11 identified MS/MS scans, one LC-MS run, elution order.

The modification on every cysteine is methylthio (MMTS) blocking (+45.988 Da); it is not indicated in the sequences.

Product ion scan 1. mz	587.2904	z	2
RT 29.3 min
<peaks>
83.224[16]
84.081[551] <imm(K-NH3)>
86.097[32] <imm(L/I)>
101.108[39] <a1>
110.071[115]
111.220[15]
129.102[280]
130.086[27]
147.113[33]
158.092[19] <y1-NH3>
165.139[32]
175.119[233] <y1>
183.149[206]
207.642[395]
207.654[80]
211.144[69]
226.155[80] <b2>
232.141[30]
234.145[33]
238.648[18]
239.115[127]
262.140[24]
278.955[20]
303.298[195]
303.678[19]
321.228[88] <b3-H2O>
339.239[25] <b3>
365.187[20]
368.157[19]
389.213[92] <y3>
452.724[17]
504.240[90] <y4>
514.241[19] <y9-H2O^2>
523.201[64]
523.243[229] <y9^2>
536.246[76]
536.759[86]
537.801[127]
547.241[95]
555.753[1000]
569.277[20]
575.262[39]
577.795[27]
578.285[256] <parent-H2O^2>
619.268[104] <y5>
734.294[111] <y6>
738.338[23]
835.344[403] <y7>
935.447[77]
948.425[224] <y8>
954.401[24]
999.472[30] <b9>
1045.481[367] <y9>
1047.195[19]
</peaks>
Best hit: KPITDDDVDR (0.99)
Theoretical neutral mass: 1172.5673 Da; Error: -0.9 ppm; Share of listed intensity explained: 46%; Protein match: Coatomer subunit beta (Copb1, Q9JIF7); Measured neutral mass: 1172.566 Da

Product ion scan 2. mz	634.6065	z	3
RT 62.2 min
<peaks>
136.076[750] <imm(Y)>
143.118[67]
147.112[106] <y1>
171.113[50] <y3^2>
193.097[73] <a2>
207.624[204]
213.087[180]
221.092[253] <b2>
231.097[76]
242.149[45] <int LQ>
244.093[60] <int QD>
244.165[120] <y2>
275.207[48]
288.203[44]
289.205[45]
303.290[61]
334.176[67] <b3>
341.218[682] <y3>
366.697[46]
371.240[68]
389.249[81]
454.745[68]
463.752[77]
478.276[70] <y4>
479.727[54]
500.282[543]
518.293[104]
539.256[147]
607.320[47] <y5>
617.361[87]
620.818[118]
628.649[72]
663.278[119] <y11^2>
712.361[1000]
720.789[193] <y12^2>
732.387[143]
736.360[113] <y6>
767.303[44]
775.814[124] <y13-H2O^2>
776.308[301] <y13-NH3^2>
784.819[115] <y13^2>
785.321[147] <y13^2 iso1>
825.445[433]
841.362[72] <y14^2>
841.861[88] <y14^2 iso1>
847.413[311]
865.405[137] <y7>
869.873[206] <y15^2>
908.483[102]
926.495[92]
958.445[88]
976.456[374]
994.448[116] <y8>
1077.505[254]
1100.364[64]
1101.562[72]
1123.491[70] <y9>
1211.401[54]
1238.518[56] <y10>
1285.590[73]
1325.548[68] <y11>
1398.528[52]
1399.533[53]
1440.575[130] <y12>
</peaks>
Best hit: YGLQDSDEEEEEHPPK (0.99)
Theoretical neutral mass: 1900.7963 Da; Error: +0.7 ppm; Share of listed intensity explained: 45%; Protein match: Nuclear pore complex protein Nup98-Nup96 (Nup98, Q6PFD9); Measured neutral mass: 1900.798 Da
Likely also present: RTLEPDLTEDDVENKK, 3+, precursor 634.65. Ions: 275.207 y2; 371.240 b3; 389.249 y3; 500.282 b4; 518.293 y4; 617.361 y5; 712.361 b6; 732.387 y6; 825.445 b7; 847.413 y7; 926.495 b8; 976.456 y8; 1077.505 y9; 1285.590 b11

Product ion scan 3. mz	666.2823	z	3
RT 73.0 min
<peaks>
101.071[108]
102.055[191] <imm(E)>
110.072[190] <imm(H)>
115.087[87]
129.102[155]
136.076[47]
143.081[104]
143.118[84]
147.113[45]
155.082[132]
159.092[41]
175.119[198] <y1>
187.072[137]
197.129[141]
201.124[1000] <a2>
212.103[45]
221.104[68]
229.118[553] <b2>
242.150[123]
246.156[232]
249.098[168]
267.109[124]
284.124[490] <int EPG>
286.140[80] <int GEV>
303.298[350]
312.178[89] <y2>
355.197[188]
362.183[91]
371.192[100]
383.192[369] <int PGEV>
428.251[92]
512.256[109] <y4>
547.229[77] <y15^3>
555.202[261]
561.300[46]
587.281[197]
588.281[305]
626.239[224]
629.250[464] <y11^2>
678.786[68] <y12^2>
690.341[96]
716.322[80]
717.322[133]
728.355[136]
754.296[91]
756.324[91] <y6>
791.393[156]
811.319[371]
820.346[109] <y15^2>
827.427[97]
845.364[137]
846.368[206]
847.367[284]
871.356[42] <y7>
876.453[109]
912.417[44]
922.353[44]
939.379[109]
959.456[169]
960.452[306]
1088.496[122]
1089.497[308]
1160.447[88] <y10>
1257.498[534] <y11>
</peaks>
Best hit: DLEPGEVPSDSDEDAEHR (0.99)
Theoretical neutral mass: 1995.8294 Da; Error: -2.2 ppm; Share of listed intensity explained: 41%; Protein match: Msx2-interacting protein (Spen, Q62504); Measured neutral mass: 1995.825 Da
Likely also present: AAVELEEPEDAR, 2+, precursor 664.82. Ions: 143.081 b2; 242.150 b3; 246.156 y2; 371.192 b4; 587.281 y5; 716.322 y6; 845.364 y7

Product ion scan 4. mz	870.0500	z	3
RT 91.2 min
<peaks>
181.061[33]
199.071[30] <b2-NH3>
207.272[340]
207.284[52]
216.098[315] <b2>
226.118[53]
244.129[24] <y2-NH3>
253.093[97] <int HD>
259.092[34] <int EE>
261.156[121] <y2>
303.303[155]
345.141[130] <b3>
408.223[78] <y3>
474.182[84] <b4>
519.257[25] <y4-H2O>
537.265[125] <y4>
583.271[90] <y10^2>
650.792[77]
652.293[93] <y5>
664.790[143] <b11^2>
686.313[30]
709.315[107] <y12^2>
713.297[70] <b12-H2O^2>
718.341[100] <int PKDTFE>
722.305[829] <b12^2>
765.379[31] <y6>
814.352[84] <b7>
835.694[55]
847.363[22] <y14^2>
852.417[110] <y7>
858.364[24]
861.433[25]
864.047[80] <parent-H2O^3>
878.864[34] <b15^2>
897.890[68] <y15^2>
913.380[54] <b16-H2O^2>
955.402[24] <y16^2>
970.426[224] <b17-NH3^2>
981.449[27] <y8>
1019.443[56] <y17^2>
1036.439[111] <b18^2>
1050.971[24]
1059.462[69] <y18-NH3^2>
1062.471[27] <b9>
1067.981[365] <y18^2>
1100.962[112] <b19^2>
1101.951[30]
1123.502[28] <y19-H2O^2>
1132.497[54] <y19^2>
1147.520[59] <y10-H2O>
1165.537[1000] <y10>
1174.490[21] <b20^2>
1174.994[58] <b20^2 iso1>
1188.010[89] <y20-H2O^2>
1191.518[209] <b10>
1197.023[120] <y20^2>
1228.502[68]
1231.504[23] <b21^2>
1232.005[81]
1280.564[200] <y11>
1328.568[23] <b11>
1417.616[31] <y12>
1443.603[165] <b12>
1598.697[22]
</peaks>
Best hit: SQEEPKDTFEHDPSESIDEFNK (0.99)
Theoretical neutral mass: 2607.1249 Da; Error: +1.3 ppm; Share of listed intensity explained: 85%; Protein match: Bcl-2-associated transcription factor 1 (Bclaf1, Q8K019); Measured neutral mass: 2607.128 Da

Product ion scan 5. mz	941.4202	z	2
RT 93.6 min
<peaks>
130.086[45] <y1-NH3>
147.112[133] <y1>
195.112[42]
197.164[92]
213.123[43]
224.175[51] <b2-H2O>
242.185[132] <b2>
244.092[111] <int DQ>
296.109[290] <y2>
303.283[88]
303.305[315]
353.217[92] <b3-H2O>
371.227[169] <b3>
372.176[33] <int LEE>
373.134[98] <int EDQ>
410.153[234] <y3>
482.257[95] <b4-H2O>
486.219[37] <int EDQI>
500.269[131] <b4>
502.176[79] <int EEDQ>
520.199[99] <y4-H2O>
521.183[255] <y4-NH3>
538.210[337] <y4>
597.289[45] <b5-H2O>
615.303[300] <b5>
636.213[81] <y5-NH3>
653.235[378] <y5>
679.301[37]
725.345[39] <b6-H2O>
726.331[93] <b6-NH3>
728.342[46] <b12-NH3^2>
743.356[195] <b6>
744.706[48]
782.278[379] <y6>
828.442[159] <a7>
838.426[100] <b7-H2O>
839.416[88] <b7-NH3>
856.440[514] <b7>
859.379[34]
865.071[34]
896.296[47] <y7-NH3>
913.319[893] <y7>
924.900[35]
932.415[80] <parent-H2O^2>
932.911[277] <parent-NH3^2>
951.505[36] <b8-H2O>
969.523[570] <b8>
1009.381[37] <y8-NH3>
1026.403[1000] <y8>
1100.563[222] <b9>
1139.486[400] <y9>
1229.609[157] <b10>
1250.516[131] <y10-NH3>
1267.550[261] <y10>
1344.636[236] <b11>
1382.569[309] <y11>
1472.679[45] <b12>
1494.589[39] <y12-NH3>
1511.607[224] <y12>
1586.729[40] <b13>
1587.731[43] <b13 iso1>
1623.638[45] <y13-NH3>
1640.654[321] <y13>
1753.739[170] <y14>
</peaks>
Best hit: KLEEDQIIMEDQNCK (0.99)
Theoretical neutral mass: 1880.8318 Da; Error: -3.2 ppm; Share of listed intensity explained: 93%; Protein match: Myosin-9 (Myh9, Q8VDD5); Measured neutral mass: 1880.826 Da

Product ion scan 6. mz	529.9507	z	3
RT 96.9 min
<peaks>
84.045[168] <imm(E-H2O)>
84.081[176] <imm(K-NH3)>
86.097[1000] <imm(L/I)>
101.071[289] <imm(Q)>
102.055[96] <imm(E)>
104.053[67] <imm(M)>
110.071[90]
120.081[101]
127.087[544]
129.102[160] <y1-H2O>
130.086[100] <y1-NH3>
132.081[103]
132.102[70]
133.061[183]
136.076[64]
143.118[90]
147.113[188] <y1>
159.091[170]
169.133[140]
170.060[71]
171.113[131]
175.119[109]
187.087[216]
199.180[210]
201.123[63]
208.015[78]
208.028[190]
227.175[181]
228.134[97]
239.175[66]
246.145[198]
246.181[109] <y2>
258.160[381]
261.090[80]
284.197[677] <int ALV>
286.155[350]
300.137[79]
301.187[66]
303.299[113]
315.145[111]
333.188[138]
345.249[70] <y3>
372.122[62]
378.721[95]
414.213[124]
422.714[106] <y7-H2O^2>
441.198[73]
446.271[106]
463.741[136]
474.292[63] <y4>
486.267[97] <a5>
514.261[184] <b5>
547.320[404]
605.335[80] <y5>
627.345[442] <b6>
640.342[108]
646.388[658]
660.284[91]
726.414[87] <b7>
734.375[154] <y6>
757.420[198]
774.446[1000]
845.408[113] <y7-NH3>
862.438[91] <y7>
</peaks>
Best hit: KAQDALVQEMEVVK (0.99)
Theoretical neutral mass: 1586.8338 Da; Error: -2.2 ppm; Share of listed intensity explained: 37%; Measured neutral mass: 1586.830 Da

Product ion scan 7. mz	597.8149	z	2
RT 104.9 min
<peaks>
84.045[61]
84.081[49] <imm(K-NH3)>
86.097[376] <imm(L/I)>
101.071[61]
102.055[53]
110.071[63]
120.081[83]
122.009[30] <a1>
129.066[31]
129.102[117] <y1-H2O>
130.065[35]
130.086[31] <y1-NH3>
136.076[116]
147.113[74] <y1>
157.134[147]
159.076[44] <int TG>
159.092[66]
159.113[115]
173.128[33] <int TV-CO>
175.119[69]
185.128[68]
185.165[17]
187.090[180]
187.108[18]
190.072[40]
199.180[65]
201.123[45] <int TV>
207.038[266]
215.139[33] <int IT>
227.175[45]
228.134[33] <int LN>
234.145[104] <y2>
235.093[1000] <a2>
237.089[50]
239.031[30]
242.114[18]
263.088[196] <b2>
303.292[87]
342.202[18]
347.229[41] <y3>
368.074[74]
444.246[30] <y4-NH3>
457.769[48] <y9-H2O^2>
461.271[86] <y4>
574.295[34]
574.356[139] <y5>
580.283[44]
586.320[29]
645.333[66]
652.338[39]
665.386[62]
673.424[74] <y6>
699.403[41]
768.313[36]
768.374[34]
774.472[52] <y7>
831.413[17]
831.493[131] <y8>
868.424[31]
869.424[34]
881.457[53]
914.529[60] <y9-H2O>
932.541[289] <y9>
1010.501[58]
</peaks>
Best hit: CITGTVLNISK (0.99)
Theoretical neutral mass: 1193.6148 Da; Error: +0.4 ppm; Share of listed intensity explained: 56%; Protein match: Ribosomal L1 domain-containing protein 1 (Rsl1d1, Q8BVY0); Measured neutral mass: 1193.615 Da

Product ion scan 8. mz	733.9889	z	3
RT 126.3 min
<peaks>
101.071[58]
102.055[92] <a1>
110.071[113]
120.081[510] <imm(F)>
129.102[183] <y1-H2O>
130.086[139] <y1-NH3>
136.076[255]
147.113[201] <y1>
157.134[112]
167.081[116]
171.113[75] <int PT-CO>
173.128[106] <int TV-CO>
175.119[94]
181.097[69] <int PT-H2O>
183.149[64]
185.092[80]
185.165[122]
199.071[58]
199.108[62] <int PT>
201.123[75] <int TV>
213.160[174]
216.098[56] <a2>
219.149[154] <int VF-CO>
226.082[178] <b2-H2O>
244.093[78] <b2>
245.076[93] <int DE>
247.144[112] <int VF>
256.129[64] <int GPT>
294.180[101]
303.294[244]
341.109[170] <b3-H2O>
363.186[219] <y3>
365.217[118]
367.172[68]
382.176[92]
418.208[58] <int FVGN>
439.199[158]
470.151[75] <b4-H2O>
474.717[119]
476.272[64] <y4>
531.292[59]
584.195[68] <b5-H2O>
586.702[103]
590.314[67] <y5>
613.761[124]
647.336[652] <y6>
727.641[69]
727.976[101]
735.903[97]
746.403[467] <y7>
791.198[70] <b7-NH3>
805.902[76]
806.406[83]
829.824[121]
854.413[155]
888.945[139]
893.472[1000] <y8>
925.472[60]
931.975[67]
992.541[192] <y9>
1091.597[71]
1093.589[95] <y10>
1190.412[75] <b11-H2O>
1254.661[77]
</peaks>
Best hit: ENDENCGPTTTVFVGNISEK (0.99)
Theoretical neutral mass: 2198.9460 Da; Error: -0.5 ppm; Share of listed intensity explained: 61%; Protein match: RNA-binding protein 25 (Rbm25, B2RY56); Measured neutral mass: 2198.945 Da

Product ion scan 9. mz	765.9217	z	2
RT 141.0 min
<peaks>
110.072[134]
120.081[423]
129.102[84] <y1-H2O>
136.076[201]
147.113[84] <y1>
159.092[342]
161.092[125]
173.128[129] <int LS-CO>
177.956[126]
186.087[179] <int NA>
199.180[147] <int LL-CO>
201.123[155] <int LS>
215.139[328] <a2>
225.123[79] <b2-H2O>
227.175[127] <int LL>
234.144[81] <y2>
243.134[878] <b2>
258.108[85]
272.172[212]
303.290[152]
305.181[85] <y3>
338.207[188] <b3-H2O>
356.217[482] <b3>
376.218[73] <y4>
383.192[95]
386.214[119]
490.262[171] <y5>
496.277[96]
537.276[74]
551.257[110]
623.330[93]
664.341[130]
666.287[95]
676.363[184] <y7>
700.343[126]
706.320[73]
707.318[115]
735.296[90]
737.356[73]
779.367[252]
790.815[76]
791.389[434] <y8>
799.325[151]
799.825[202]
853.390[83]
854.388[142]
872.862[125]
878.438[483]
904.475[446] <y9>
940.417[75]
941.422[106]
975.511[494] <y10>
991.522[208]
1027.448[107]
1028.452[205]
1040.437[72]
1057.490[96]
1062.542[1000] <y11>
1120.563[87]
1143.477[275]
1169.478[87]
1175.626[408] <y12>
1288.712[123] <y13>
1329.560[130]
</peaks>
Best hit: ELLLSAIDSVNAASK (0.99)
Theoretical neutral mass: 1529.8301 Da; Error: -0.8 ppm; Share of listed intensity explained: 51%; Protein match: 28S rRNA (cytosine-C(5))-methyltransferase (Nop2, Q922K7); Measured neutral mass: 1529.829 Da

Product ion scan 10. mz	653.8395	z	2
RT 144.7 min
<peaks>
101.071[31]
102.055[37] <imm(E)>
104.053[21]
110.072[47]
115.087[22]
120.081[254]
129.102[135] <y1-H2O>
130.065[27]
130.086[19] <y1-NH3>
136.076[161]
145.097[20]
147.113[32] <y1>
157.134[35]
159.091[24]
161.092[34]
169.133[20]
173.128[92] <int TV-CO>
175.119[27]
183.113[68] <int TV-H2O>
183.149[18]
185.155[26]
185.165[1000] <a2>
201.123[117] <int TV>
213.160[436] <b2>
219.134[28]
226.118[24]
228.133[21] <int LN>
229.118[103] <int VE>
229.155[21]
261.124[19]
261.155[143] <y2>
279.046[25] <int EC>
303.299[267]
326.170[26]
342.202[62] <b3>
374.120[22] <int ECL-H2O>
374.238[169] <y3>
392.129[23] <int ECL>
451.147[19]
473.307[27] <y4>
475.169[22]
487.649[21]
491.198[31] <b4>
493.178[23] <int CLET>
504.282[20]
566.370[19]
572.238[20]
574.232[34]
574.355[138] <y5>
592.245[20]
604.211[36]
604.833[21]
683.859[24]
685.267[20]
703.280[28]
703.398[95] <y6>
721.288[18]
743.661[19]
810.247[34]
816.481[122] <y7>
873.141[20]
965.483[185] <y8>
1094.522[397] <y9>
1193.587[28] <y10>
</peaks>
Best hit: LVECLETVLNK (0.99)
Theoretical neutral mass: 1305.6672 Da; Error: -2.1 ppm; Share of listed intensity explained: 70%; Protein match: AP-2 complex subunit alpha-1 (Ap2a1, P17426); Measured neutral mass: 1305.664 Da

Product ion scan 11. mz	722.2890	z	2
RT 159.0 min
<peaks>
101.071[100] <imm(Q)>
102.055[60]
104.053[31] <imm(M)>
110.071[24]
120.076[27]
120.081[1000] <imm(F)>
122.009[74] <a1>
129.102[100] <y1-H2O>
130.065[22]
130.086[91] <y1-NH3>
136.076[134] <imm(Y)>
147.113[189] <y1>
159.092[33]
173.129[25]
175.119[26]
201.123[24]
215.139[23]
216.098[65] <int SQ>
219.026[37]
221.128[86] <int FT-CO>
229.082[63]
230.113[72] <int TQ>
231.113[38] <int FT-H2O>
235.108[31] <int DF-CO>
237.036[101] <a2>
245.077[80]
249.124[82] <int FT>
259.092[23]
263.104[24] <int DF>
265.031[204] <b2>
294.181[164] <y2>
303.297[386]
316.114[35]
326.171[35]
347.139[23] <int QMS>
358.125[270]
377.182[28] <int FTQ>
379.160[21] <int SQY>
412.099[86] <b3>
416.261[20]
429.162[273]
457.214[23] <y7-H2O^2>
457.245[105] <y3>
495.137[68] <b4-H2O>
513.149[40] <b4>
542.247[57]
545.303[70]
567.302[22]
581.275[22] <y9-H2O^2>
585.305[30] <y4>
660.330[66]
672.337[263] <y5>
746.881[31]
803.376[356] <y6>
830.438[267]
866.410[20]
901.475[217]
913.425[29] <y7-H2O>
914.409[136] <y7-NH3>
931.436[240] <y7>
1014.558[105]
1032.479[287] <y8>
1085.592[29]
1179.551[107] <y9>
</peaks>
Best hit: CDFTQMSQYFK (0.99)
Theoretical neutral mass: 1442.5669 Da; Error: -2.4 ppm; Share of listed intensity explained: 65%; Protein match: DNA topoisomerase 1 (Top1, Q04750); Measured neutral mass: 1442.563 Da

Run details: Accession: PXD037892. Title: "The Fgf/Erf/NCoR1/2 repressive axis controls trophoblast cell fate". The origin of the sample is Mus musculus. The sample: strain: TSGFP trophoblast stem cell line; material: trophoblast stem cells; genotype: Tbl1x-3xFlag overexpression; treatment: PD0325901; dose: 3 µM; extract: anti-FLAG co-immunoprecipitation of nuclear extract, on-bead digest; method: Q Exactive HF. Protease: trypsin. Method used for fragmentation: HCD.